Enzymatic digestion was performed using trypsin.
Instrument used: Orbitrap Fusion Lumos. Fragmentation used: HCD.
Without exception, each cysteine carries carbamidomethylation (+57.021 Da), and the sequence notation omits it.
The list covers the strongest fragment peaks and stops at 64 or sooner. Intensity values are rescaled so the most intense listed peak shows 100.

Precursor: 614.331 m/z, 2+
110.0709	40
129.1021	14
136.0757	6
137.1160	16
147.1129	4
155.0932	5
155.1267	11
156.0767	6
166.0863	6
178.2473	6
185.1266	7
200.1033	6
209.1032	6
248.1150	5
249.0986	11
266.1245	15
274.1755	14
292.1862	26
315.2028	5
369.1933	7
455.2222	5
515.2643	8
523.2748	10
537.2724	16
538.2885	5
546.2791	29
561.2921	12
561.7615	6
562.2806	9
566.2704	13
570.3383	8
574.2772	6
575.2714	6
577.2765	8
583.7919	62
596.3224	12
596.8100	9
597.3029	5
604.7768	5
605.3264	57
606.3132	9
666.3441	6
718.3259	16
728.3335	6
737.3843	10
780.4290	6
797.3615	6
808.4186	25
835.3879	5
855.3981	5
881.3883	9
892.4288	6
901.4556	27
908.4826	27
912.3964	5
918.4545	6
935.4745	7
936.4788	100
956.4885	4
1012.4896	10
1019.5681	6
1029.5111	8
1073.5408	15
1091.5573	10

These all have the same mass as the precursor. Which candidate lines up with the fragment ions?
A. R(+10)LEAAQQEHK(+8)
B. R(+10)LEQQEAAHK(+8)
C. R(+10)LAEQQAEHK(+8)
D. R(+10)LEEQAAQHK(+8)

D, that is, R(+10)LEEQAAQHK(+8). The counts of b and y ions that match are 5 for A, 5 for B, 5 for C and 10 for D.

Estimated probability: 99%
Peak assignments: {"936.4788": "b(8)", "605.3264": "precursor-H2O^2+", "110.0709": "immonium H", "908.4826": "a(8)", "292.1862": "y(2)", "808.4186": "b(7)", "537.2724": "b(9)^2+", "137.1160": "y(1)-H2O", "1073.5408": "b(9)", "274.1755": "y(2)-H2O", "155.1267": "y(1)", "737.3843": "b(6)", "369.1933": "b(6)^2+", "780.4290": "a(7)", "666.3441": "b(5)", "918.4545": "b(8)-H2O", "538.2885": "b(4)"}